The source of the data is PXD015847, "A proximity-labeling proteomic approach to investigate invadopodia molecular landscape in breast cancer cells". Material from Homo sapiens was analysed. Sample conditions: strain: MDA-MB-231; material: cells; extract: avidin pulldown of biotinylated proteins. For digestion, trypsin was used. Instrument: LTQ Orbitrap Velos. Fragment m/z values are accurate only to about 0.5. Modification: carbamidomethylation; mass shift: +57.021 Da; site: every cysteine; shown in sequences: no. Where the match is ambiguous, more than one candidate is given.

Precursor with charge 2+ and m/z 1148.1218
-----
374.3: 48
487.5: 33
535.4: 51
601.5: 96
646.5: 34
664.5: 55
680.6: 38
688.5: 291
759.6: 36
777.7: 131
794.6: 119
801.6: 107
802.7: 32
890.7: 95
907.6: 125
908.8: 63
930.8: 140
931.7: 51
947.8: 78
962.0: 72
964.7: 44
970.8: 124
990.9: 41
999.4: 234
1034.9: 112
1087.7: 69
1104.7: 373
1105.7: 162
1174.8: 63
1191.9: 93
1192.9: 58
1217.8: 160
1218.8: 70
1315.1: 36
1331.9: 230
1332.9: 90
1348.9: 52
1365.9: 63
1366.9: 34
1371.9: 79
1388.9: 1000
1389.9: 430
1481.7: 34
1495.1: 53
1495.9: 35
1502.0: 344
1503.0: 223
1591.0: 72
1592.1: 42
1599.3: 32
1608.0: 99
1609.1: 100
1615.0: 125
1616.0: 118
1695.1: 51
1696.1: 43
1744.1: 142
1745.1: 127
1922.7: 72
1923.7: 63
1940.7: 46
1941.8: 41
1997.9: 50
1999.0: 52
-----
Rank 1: no reliable match
Neutral mass: 2294.229 Da